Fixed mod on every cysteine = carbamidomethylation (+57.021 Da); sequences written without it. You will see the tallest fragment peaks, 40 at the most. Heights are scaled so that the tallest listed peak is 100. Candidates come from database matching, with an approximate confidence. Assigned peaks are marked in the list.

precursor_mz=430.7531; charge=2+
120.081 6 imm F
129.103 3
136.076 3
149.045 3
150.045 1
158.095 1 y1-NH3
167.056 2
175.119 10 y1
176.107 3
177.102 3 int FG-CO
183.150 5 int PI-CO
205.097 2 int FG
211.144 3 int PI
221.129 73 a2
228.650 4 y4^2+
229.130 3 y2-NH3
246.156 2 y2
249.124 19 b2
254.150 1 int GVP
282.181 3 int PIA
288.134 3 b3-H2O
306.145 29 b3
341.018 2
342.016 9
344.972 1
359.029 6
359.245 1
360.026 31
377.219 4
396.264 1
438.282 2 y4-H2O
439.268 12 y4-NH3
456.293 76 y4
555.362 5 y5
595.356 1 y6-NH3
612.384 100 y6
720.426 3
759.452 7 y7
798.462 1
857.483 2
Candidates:
1. TFGVPIAR	99%
Modifications: none
Formula: C40H65N11O10
Precursor mass error: +0.1 ppm
Share of listed intensity explained: 83%
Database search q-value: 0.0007
Stretches of unproven order: P5-I6

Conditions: The study covers Spodoptera frugiperda and Trichoplusia ni. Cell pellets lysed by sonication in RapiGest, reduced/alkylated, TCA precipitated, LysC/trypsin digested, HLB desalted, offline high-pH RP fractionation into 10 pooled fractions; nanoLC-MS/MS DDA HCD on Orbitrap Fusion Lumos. Proteins were subjected to digestion with trypsin. Where isotope peaks gave a fragment's charge, it was converted to its singly charged m/z.